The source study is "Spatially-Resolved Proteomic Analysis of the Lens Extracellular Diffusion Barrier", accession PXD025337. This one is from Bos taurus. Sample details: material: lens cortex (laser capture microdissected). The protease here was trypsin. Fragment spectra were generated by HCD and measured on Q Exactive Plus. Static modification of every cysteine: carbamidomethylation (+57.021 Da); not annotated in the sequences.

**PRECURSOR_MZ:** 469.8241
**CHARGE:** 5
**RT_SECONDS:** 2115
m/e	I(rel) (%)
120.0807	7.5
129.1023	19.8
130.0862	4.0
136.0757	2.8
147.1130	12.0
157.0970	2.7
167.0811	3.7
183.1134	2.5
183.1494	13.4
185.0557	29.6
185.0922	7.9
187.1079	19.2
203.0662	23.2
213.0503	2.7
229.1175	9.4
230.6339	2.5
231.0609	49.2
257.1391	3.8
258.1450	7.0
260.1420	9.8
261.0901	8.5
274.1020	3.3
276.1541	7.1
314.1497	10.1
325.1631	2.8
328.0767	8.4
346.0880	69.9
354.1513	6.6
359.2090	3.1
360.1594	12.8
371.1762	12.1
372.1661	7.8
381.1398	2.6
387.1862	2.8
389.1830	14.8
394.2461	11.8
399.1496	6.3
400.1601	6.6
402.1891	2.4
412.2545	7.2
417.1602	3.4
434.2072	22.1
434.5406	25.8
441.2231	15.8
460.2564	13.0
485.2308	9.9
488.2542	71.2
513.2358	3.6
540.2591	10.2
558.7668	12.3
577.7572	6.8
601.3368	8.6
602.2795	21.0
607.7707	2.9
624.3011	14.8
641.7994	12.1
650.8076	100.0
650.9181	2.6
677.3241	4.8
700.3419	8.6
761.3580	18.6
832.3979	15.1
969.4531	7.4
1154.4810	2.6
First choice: KMEVIDDDVPSFHAHGYQEK
Estimated probability: 99%
Monoisotopic mass: 2344.0794 Da
Precursor mass error: +2.0 ppm
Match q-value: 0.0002
Labelled peaks: {"y11^2": 650.8076, "b4": 488.2542, "int. DDD": 346.0880, "int. DD": 231.0609, "y11^3 isotope": 434.5406, "int. DD-CO": 203.0662, "y11^3": 434.2072, "y10^2": 602.2795, "y1-H2O": 129.1023, "y6": 761.3580, "y7": 832.3979, "y5": 624.3011, "b3": 389.1830, "a4": 460.2564, "int. MEV": 360.1594, "y9^2": 558.7668, "y11-H2O^2": 641.7994, "b3-H2O": 371.1762, "y1": 147.1130, "int. PSFHA": 540.2591, "y8^2": 485.2308, "b2": 260.1420, "int. EV": 229.1175, "b5": 601.3368, "y12^2": 700.3419, "int. ME": 261.0901, "int. PS": 185.0922, "int. SFH": 372.1661, "immonium F": 120.0807, "y8": 969.4531, "y2": 276.1541, "y2-H2O": 258.1450, "y1-NH3": 130.0862, "int. PS-H2O": 167.0811, "y3-NH3": 387.1862, "immonium Y": 136.0757, "int. PS-CO": 157.0970}